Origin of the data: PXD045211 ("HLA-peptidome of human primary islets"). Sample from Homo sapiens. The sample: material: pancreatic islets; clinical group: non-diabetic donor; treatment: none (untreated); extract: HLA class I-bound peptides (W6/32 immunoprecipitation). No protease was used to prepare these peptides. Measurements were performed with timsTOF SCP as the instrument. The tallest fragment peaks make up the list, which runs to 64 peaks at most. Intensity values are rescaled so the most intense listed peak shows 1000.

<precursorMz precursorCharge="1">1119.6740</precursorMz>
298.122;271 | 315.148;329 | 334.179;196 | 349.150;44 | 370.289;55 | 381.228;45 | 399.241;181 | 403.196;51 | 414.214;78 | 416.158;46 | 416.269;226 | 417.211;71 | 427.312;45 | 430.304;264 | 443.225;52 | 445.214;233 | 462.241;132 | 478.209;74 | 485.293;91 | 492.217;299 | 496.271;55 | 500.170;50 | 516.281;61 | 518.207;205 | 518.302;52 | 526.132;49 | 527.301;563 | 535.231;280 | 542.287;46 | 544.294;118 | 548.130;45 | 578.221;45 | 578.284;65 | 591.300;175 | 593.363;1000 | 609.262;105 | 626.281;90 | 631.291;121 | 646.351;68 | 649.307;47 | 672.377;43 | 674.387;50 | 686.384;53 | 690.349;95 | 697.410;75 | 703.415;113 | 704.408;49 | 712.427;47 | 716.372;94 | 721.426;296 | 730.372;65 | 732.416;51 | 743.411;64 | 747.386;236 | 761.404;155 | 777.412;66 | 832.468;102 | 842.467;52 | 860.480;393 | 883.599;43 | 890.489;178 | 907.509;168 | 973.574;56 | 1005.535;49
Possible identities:
1) VIWQYGLLK, probability 99%
Mods: none
Calculated mass: 1118.6488 Da
Bonds covered: 6 of 8
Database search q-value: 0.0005
Protein: Glutathione S-transferase LANCL1 (LANCL1, O43813)
Position in protein: 308-316
Taxon: Homo sapiens
Measured neutral mass: 1118.667 Da
Stretches of unproven order: V1-I2, L8-K9
What each peak is:
mz,ion
430.304,y(4)+
593.363,y(5)+
721.426,y(6)+
907.509,y(7)+
399.241,b(3)+
527.301,b(4)+
747.386,b(6)+
860.480,b(7)+
704.408,y(6)-NH3+
890.489,y(7)-NH3+
842.467,b(7)-H2O+
832.468,a(7)+
315.148,WQ internal
334.179,YGL internal
349.150,QYG internal
462.241,QYGL internal
478.209,WQY internal
535.231,WQYG internal
591.300,IWQY internal